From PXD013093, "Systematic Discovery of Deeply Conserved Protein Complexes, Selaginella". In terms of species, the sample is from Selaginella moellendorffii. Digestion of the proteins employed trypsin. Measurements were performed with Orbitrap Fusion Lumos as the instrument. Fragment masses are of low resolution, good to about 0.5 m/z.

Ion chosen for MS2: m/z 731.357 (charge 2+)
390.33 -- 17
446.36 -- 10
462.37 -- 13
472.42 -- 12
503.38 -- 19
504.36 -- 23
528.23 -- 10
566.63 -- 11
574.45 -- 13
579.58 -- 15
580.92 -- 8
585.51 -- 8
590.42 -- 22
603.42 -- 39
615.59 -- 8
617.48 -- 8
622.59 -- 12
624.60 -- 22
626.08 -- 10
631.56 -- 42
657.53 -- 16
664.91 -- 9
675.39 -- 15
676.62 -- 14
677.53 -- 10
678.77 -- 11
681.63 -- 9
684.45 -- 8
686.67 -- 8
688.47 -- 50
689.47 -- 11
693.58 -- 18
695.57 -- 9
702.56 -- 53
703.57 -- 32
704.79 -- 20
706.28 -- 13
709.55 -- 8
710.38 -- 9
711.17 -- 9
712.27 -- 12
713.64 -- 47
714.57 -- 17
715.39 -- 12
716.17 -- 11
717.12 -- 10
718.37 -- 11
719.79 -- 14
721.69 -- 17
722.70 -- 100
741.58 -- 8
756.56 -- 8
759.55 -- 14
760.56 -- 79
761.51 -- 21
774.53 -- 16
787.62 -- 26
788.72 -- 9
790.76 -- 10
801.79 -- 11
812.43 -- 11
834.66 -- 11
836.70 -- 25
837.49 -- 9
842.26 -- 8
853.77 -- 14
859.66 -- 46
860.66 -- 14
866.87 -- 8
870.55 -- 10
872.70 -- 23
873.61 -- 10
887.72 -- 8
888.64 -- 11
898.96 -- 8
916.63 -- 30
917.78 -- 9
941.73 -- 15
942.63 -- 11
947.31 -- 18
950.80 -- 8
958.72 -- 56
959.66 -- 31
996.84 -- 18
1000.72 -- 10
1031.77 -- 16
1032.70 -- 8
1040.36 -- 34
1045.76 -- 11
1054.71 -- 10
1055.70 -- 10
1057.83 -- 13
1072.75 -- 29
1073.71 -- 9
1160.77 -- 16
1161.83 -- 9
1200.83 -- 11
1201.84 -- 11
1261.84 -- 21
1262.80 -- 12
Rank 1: SLTDEEVNAIQDK [high]
Formula: C60H100N16O26 | Monoisotopic mass: 1460.6995 Da | Cleavages seen: 10 of 12 | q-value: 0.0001 | Protein: phenylalanine--tRNA ligase (SELMODRAFT_165422, D8QUH7) | Organism: Selaginella moellendorffii | Measured neutral mass: 1460.699 Da
Annotated peaks:
| m/z | ion |
|---|---|
| 390.33 | y3 |
| 503.38 | y4 |
| 574.45 | y5 |
| 580.92 | y10++ |
| 631.56 | y11++ |
| 657.53 | b6-H2O |
| 675.39 | b6 |
| 688.47 | y6 |
| 689.47 | y6 13C |
| 722.70 | precursor-H2O++ |
| 756.56 | b7-H2O |
| 774.53 | b7 |
| 787.62 | y7 |
| 788.72 | y7 13C |
| 870.55 | b8-H2O |
| 888.64 | b8 |
| 916.63 | y8 |
| 917.78 | y8 13C |
| 1045.76 | y9 |
| 1054.71 | b10-H2O |
| 1055.70 | b10-NH3 |
| 1072.75 | b10 |
| 1073.71 | b10 13C |
| 1160.77 | y10 |
| 1161.83 | y10 13C |
| 1200.83 | b11 |
| 1261.84 | y11 |
| 1262.80 | y11 13C |